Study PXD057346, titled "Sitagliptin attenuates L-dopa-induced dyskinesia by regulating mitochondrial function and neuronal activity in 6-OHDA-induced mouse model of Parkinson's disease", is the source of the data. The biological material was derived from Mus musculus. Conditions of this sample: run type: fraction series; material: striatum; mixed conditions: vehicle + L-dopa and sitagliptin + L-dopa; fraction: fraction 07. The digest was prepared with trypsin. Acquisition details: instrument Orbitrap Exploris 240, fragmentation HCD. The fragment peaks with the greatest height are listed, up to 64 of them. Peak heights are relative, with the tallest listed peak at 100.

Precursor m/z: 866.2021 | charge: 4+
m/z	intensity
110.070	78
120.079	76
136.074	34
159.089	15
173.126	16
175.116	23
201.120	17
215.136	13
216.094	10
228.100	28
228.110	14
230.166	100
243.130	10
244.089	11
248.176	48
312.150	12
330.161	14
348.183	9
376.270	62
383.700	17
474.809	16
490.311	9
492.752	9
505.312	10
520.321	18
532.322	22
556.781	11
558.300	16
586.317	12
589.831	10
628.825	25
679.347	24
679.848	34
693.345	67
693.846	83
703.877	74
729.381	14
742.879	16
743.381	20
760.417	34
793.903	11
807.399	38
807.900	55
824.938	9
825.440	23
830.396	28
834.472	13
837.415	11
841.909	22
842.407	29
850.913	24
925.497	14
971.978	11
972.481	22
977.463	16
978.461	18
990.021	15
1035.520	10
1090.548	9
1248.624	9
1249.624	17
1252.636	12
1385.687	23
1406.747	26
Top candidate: (tmt)-IREYFGGFGEVESIELPMDN(deam)K(tmt)TNK(tmt)
Chance of being right: 95%
Lower-ranked matches: nothing close
Mods: a TMT 6/10/11-plex tag on the N-terminus, deamidation on N20, a TMT 6/10/11-plex tag on K21 and a TMT 6/10/11-plex tag on K24
Molecular formula: C147[13C]12H248N33[15N]3O47S
Calculated mass: 3460.8157 Da
Precursor error: -10.5 ppm
Share of listed intensity explained: 59%
Backbone bonds with an ion: 13 of 23
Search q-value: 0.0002
Protein: Heterogeneous nuclear ribonucleoprotein D0 (Hnrnpd, Q60668)
Residues: 198-221
Precursor neutral mass: 3460.779 Da
What each peak is: {"y_1": 376.270, "y_2": 490.311, "y_4^2": 474.809, "y_5^2": 532.322, "y_6^2": 589.831, "y_8": 1406.747, "y_8^2": 703.877, "y_9^2": 760.417, "y_10^2": 824.938, "b_9^2": 628.825, "b_10": 1385.687, "b_10^2": 693.345, "b_11^2": 742.879, "b_12^2": 807.399, "b_13^2": 850.913, "b_15^2": 971.978, "b_7-NH3": 1035.520, "b_13-H2O^2": 841.909, "b_13-NH3^2": 842.407, "internal ESI-H2O": 312.150, "internal ESI": 330.161, "imm F": 120.079, "imm Y": 136.074, "cleaved tag": 230.166, "b_10^2 M+1": 693.846, "b_11^2 M+1": 743.381, "b_12^2 M+1": 807.900, "b_15^2 M+1": 972.481}